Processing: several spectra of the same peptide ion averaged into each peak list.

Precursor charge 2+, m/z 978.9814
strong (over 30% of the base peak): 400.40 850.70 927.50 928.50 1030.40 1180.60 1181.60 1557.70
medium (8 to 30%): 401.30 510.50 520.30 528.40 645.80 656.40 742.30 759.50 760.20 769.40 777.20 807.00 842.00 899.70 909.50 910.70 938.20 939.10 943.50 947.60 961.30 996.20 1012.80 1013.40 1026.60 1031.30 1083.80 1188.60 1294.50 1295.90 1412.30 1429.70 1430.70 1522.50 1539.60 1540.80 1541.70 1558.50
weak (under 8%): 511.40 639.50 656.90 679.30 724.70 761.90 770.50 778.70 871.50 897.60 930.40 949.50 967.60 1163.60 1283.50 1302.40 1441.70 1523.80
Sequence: SAVSGNM(+15.99)NPGVGTLQQPQR (firm, 99%)
Mods: oxidation on M7; Matched intensity: 67%; Bonds covered: 10 of 18; Species: Schizosaccharomyces pombe
Assigned peaks:
400.40,y3
401.30,y3 isotope
528.40,y4
656.40,y5
760.20,b8-NH3
769.40,y6
770.50,y6 isotope
777.20,b8
807.00,y15^2
850.70,y16^2
909.50,y8-H2O
927.50,y8
928.50,y8 isotope
1013.40,b11-NH3
1026.60,y9
1030.40,b11
1031.30,b11 isotope
1163.60,y11-NH3
1180.60,y11
1181.60,y11 isotope
1188.60,b13
1283.50,b14-H2O
1429.70,b15
1430.70,b15 isotope
1441.70,y13
1540.80,b16-NH3
1541.70,b16-NH3 isotope
1557.70,b16
1558.50,b16 isotope

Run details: The biological material was derived from Schizosaccharomyces pombe. The technique used to fragment the peptides was CID. Expect fragment mass errors of up to 0.5 m/z.